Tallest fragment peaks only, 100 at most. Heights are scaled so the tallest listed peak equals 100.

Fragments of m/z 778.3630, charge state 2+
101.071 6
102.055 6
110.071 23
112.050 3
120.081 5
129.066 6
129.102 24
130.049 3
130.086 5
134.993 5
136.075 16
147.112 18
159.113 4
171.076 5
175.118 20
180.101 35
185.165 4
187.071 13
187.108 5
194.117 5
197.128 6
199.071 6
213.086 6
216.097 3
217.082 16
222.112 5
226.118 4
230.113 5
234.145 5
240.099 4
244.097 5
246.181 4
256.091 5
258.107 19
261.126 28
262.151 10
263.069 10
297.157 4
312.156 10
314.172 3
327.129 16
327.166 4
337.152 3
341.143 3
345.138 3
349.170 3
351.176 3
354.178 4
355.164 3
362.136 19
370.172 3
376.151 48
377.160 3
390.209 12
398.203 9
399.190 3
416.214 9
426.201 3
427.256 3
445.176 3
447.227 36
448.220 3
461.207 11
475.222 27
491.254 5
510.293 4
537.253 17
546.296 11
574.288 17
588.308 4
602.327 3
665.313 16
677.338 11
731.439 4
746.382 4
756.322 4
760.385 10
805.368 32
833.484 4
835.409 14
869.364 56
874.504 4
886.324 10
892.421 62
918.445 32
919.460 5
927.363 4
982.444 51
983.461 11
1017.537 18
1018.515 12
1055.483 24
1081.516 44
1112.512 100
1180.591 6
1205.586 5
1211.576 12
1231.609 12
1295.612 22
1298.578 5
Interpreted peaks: 147.112 -> y1, 234.145 -> y2, 349.170 -> y3, 537.253 -> y5, 665.313 -> y7, 869.364 -> y9, 982.444 -> y10, 1081.516 -> y11, 1180.591 -> y12, 1295.612 -> y13, 261.126 -> b2, 376.151 -> b3, 475.222 -> b4, 574.288 -> b5, 129.102 -> y1-H2O, 130.086 -> y1-NH3, 805.368 -> y9-CH4SO, 918.445 -> y10-CH4SO, 1231.609 -> y13-CH4SO, 197.128 -> b2-CH4SO, 312.156 -> b3-CH4SO, 510.293 -> b5-CH4SO, 447.227 -> a4, 546.296 -> a5, 216.097 -> internal-GAS, 314.172 -> internal-DVV, 362.136 -> internal-M(ox)DV, 427.256 -> internal-DVVI, 461.207 -> internal-M(ox)DVV
Candidate: LM(ox)DVVIGM(ox)GASTDSK - 0.90
Intensity explained: 45%
Cleavages seen: 10 of 14
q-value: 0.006
Protein match: Purine nucleoside phosphorylase DeoD-type 2 (deoD2, Q9KNB2)
Species: Vibrio cholerae
Observed mass: 1554.711 Da
Residues the ladder does not order: L1-M2, G7-M8, G9-A10, S11-T12

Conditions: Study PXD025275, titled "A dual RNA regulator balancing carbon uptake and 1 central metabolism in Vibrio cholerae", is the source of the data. Species of origin: Vibrio cholerae O1 biovar El Tor str. N16961. Recorded for this sample: material: cell lysate immunoprecipitate; genotype: wild type with SPA-tagged vcdP over-expression plasmid; treatment: anti-FLAG pull-down; medium: LB; time: mid-log phase. Cleavage enzyme: trypsin. For these measurements the instrument was Q Exactive Plus and fragmentation was done by HCD.